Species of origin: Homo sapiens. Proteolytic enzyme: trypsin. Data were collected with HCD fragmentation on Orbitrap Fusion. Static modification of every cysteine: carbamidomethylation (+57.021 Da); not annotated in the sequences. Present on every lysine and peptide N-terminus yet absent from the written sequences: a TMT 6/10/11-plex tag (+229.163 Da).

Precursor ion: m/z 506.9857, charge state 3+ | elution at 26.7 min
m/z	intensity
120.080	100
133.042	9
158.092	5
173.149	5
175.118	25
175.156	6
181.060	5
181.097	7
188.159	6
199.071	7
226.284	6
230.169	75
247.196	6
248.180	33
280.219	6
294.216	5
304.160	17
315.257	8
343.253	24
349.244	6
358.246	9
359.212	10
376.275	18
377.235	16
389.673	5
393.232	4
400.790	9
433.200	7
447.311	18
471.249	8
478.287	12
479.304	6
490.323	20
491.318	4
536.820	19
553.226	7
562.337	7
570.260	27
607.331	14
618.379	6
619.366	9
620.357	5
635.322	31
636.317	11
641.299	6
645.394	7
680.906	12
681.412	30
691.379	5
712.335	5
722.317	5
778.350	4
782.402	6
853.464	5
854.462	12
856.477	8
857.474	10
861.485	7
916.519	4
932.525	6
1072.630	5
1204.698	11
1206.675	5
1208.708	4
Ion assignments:
intact tag: 230.169
b1^2: 294.216
b3-H2O^2: 349.244
b3^2: 358.246
y1: 376.275
y2: 447.311
b5^2: 479.304
b6^2: 536.820
y3: 562.337
y4: 691.379
y6: 861.485
y7: 932.525
b6: 1072.630
Candidates: {"KAGLEDAK": "good"}
Theoretical neutral mass: 1517.9386 Da
Precursor error: -2.2 ppm
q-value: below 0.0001
Protein match: Rho GTPase-activating protein 31 (ARHGAP31, Q2M1Z3)
Position in protein: 554-561
Protein's organism: Homo sapiens
Observed mass: 1517.935 Da
Order taken from the database: none